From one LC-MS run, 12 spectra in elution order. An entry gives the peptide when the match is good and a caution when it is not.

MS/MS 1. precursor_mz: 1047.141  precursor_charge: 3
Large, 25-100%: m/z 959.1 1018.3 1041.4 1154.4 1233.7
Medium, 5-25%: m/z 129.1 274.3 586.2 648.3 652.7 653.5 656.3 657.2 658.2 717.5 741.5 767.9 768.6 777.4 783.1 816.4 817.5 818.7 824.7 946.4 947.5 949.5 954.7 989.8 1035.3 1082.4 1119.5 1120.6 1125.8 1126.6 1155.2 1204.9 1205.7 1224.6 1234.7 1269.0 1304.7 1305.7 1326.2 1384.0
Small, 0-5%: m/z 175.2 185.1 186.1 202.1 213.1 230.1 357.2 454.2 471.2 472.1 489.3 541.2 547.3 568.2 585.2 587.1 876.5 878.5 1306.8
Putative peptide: no confident match

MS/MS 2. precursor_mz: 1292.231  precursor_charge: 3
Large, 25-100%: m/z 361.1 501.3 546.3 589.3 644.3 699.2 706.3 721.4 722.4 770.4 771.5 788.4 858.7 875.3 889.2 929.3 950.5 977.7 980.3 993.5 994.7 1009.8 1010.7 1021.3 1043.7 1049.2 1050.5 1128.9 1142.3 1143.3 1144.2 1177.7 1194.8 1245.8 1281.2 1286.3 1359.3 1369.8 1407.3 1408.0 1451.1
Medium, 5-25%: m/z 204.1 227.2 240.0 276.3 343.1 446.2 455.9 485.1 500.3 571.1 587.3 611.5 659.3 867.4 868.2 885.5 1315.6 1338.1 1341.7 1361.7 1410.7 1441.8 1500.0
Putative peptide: ASSDLDQASVSPSEEDSESPSESEKTSDQ(deam)DFTPEKK, likely, 75%
Peaks accounted for: 343.1 b4-H2O | 361.1 b4 | 446.2 a5 | 501.3 y4 | 589.3 b6 | 788.4 b8 | 875.3 b9 | 885.5 y15++ | 977.7 y17++ | 993.5 y8 | 1009.8 b20++ | 1021.3 y18++ | 1128.9 y20++ | 1286.3 p-H2O+++ | 1315.6 y23++ | 1359.3 y24++ | 1407.3 y25++ | 1441.8 b28++ | 1451.1 y26++

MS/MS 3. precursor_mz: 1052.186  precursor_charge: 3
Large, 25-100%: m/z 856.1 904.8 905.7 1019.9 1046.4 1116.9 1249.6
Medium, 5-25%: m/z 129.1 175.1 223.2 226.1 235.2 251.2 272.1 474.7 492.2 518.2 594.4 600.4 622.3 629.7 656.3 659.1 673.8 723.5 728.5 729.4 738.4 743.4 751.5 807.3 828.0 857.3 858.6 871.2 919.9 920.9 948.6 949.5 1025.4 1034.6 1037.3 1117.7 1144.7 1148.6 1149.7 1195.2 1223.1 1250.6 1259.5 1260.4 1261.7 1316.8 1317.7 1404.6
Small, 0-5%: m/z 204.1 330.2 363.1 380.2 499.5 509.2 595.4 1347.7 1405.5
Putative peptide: HLEELEEKS(ph)ATPPPAEPASLPQEPPKPR, possible, 55%; HLEELEEKSAT(ph)PPPAEPASLPQEPPKPR, possible, 40%
From protein: Ras GTPase-activating protein-binding protein 2 (G3bp2, Q3U931)
Peaks accounted for for the first candidate: 175.1 y1 | 223.2 a2 | 251.2 b2 | 272.1 y2 | 380.2 b3 | 509.2 b4 | 594.4 y5 | 595.4 y5 iso1 | 622.3 b5 | 659.1 y12++ | 673.8 b12-H3PO4++ | 751.5 b6 | 807.3 y15++ | 856.1 y16++ | 871.2 b16-H3PO4++ | 904.8 y17++ | 919.9 b16++ or b17-H3PO4++ | 948.6 y8 | 949.5 y8 iso1 | 1019.9 p-H3PO4+++ | 1025.4 y20-H3PO4++ | 1046.4 p-H2O+++ | 1249.6 b11-H3PO4 | 1250.6 b11-H3PO4 iso1 | 1316.8 y12 | 1317.7 y12 iso1 | 1347.7 b11

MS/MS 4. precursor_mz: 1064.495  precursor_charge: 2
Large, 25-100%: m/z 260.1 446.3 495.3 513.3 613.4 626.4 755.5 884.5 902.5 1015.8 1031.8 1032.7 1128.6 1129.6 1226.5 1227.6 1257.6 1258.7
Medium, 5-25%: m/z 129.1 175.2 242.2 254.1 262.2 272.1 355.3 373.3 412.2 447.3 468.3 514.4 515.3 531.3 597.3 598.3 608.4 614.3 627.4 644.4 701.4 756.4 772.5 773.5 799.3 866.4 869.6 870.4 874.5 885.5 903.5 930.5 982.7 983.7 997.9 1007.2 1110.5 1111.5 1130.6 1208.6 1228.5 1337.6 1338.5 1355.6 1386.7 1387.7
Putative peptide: TGTLGTLEEPTGTASVS(ph)PSSR, probable, 95%
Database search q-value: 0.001; From protein: DENN domain-containing protein 2B (Dennd2b, Q924W7)
Peaks accounted for: 175.2 y1 | 242.2 b3-H2O | 260.1 b3 | 262.2 y2 | 355.3 b4-H2O | 373.3 b4 | 412.2 b5-H2O | 446.3 y4 | 447.3 y4 iso1 | 513.3 b6-H2O | 514.4 b6-H2O iso1 | 515.3 y5-H3PO4 | 531.3 b6 | 613.4 y5 | 626.4 b7-H2O | 627.4 b7-H2O iso1 | 644.4 b7 | 701.4 y7-H3PO4 | 755.5 b8-H2O | 756.4 b8-H2O iso1 | 772.5 y8-H3PO4 | 773.5 b8 | 799.3 y7 | 870.4 y8 | 874.5 a9 | 884.5 b9-H2O | 885.5 b9-H2O iso1 | 902.5 b9 | 903.5 b9 iso1 | 930.5 y10-H3PO4 | 1015.8 p-H3PO4++ | 1128.6 y12-H3PO4 | 1129.6 y11 | 1130.6 y11 iso1 | 1208.6 y12-H2O | 1226.5 y12 | 1227.6 y12 iso1 | 1257.6 y13-H3PO4 | 1337.6 y13-H2O | 1338.5 y13-H2O iso1 | 1355.6 y13 | 1386.7 y14-H3PO4 | 1387.7 y14-H3PO4 iso1

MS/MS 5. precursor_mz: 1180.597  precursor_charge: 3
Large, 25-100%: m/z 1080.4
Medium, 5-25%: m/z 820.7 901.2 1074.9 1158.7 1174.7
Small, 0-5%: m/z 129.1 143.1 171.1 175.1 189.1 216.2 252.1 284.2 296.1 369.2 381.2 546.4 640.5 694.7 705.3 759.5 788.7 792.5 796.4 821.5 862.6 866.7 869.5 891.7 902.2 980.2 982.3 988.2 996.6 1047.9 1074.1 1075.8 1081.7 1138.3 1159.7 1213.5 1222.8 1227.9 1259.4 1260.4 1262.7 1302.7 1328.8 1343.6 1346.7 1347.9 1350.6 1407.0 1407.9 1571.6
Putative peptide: TSLPPGPSTQELLQMQVSQEKEQNENVGQTLK as its M+1 isotope, probable, 85%
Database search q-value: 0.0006; From protein: HAUS augmin-like complex subunit 5 (Haus5, Q9D786)
Peaks accounted for: 129.1 y1-H2O | 284.2 b3-H2O | 866.7 y15++ | 901.2 y23+++ | 1047.9 y28+++ | 1080.4 y29+++ | 1174.7 p-H2O+++ | 1222.8 y21++ | 1259.4 y11 | 1260.4 y11 iso1

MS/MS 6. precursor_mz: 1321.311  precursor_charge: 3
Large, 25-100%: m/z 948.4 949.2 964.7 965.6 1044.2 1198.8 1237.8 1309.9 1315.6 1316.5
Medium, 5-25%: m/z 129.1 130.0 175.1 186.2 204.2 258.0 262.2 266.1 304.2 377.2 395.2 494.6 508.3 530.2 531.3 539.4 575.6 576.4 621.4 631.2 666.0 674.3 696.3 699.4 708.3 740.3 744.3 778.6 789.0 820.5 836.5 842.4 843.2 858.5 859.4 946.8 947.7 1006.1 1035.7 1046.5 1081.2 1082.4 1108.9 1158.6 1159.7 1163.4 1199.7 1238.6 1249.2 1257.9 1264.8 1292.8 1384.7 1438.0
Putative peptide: HQELLSQQQNFIVATQSAQSFLDQHSHNLTPEER as its M+1 isotope, possible, 60%; HQELLSQQ(deam)QNFIVATQSAQSFLDQHSHNLTPEER, unlikely, 5%; HQELLSQQQNFIVATQSAQ(deam)SFLDQHSHNLTPEER, unlikely, 5%; HQELLSQQQNFIVATQ(deam)SAQSFLDQHSHNLTPEER, unlikely, 5%
Peaks accounted for for the first candidate: 175.1 y1 | 266.1 b2 | 304.2 y2 | 377.2 b3-H2O | 395.2 b3 | 508.3 b4 | 530.2 y4 | 531.3 y4 iso1 | 621.4 b5 | 631.2 y5 | 674.3 y11++ | 699.4 y18+++ | 708.3 b6 | 744.3 y6 | 836.5 b7 | 858.5 y7 | 1082.4 y9 | 1163.4 y20++ | 1198.8 y21++

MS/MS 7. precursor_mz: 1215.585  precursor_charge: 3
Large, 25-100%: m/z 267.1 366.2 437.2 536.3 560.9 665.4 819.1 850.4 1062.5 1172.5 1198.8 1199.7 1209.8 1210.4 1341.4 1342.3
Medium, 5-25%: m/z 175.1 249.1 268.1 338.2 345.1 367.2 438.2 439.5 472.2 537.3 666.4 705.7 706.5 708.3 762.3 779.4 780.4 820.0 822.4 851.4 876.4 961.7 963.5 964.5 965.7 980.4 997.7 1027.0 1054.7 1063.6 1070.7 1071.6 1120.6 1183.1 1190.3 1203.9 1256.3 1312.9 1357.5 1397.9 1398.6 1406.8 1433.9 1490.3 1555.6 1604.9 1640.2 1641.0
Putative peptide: (carb)-SHVAVENALGLDQQFAGLDLNSSDNQSGGSTASRR, possible, 50%
Peaks accounted for: 175.1 y1 | 472.2 y4-NH3 | 560.9 y11++ | 665.4 y20+++ | 705.7 y14++ | 819.1 y16++ | 876.4 y17++ | 961.7 y19++ | 1070.7 y21++ | 1120.6 y11 | 1172.5 y34+++ | 1198.8 y23++ | 1209.8 p-H2O+++ | 1256.3 y24++ | 1312.9 y25++ | 1341.4 y26++ | 1397.9 y27++ | 1490.3 y29++ | 1640.2 y32++

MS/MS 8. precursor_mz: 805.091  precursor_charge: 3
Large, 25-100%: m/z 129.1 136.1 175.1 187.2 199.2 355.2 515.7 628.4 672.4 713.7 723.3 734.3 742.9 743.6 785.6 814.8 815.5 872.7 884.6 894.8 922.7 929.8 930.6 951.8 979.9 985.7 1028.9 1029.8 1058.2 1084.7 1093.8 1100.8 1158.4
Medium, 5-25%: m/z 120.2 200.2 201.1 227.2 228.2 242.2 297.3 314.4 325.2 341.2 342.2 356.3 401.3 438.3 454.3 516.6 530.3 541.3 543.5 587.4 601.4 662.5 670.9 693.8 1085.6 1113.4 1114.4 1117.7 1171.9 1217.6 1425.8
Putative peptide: GEPGGILCFLPGWQEIKGVQQR as its M+1 isotope, probable, 90%
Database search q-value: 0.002; From protein: ATP-dependent RNA helicase DHX30 (Dhx30, Q99PU8)
Peaks accounted for: 120.2 imm F | 175.1 y1 | 187.2 b2 | 341.2 b4 | 530.3 y4 | 587.4 y5 | 672.4 y17+++ | 713.7 y12++ | 742.9 y20+++ | 894.8 y15++ | 951.8 y16++ | 1084.7 b11 | 1113.4 y20++ | 1425.8 y12

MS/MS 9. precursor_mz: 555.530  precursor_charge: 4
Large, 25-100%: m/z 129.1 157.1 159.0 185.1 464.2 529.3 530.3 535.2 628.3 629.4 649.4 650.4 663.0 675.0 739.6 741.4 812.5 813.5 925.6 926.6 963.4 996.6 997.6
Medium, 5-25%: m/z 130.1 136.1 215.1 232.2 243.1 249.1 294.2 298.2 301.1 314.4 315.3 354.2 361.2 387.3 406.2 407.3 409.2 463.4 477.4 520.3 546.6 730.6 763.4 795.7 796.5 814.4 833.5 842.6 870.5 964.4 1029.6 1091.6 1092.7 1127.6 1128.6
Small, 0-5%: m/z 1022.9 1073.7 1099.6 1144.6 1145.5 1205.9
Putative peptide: RENEVLEAWKSLLDACEGR as its M+1 isotope, confident, 99%
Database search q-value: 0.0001; From protein: Spectrin beta chain, non-erythrocytic 1 (Sptbn1, Q62261)
Peaks accounted for: 129.1 a1 | 157.1 y1-H2O | 159.0 imm W | 215.1 y2-NH3 | 232.2 y2 | 361.2 y3 | 464.2 y4 | 529.3 b4 | 530.3 b4 iso1 | 535.2 y5 | 546.6 y10++ | 628.3 b5 or b10++ | 650.4 y6 | 663.0 b11-H2O++ or b17+++ | 675.0 y12++ | 739.6 y13++ | 741.4 b6 | 763.4 y7 | 833.5 b14-H2O++ | 842.6 b14++ | 870.5 b7 | 963.4 y9 | 964.4 y9 iso1 | 1073.7 y10-H2O | 1091.6 y10 | 1092.7 y10 iso1 | 1099.6 a9 | 1127.6 b9 | 1128.6 b9 iso1

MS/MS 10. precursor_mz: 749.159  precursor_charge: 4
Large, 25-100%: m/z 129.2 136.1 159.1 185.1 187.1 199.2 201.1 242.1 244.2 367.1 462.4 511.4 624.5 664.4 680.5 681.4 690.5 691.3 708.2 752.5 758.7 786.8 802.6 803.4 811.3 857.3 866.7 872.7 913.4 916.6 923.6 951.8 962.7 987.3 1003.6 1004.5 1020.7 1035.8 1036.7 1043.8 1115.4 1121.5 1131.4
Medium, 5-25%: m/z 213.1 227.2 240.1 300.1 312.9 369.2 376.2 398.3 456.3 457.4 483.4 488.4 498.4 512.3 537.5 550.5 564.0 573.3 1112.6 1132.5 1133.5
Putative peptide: RLQLLQNGPAAEEGLSALQSILSFSHGR as its M+1 isotope, confident, 98%
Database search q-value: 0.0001; From protein: Zinc finger homeobox protein 2 (Zfhx2, Q2MHN3)
Peaks accounted for: 129.2 a1 | 185.1 y3++ | 312.9 b5++ | 369.2 y3 | 398.3 b3 | 456.3 y4 | 462.4 b8++ | 483.4 a4 | 511.4 b4 | 512.3 b4 iso1 | 624.5 b5 | 690.5 y6 | 691.3 y6 iso1 | 752.5 b6 | 758.7 y14++ | 803.4 y7 | 916.6 y8 | 923.6 b8 | 951.8 y18++ | 987.3 y19++ | 1003.6 y9 | 1020.7 b9 | 1035.8 y20++ | 1121.5 y22++

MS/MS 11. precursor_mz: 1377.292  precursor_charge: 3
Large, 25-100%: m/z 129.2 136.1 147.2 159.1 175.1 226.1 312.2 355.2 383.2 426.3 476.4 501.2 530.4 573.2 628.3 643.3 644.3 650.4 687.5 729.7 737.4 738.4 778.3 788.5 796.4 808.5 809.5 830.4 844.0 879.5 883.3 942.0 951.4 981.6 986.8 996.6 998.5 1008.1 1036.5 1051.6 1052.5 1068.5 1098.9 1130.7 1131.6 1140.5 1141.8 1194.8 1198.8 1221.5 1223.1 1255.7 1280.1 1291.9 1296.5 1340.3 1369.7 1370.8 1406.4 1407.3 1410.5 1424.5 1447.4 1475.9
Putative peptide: DQGSRHDSEQDNSDN(deam)NTIFVQGLGENVTIESVADYFK, possible, 50%; DQGSRHDSEQDN(deam)SDNNTIFVQGLGENVTIESVADYFK, unlikely, 20%; DQGSRHDSEQDNSDNN(deam)TIFVQGLGENVTIESVADYFK, unlikely, 10%
Peaks accounted for for the first candidate: 136.1 imm Y | 147.2 y1 | 226.1 b2-H2O | 643.3 y5 | 796.4 b7 | 844.0 b15++ | 883.3 b8 | 1008.1 b18++ | 1140.5 b10 | 1223.1 y22++ | 1255.7 b11 | 1369.7 b12

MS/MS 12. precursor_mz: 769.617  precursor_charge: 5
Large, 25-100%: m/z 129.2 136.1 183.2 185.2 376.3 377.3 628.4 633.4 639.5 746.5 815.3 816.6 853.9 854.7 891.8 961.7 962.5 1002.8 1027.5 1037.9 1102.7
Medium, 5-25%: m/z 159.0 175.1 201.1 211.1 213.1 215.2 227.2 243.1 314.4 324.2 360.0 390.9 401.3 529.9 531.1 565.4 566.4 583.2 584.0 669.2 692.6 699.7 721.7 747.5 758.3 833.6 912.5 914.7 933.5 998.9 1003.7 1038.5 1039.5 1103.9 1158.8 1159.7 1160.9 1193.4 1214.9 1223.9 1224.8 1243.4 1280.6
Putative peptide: SREIFLSQPILLELEAPLKICGDIHGQYYDLLR as its M+1 isotope, confident, 98%
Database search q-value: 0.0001
Peaks accounted for: 136.1 imm Y | 175.1 y1 | 227.2 b2-NH3 | 401.3 y3 | 529.9 b9++ | 633.4 b5 | 639.5 y10++ | 692.6 y18+++ | 699.7 b12++ | 746.5 b6 | 833.6 b7 or y14++ | 853.9 y22+++ | 891.8 y23+++ | 961.7 b8 or y25+++ | 1002.8 y17++ | 1027.5 y8 | 1038.5 y18++ | 1102.7 y19++ | 1214.9 y21-H2O++ | 1223.9 y21++ or b32+++ | 1280.6 y22++

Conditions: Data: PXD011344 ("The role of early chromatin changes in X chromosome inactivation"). organism=Mus musculus. Recorded for this sample: strain: TX1072 female embryonic stem cell line or derived clone; material: embryonic stem cell nuclear extract; extract: anti-FLAG immunoprecipitation, on-bead digest. The digest was prepared with trypsin. Instrument and fragmentation method: Orbitrap Fusion, HCD. The fragment scans are low resolution (about ±0.5 m/z).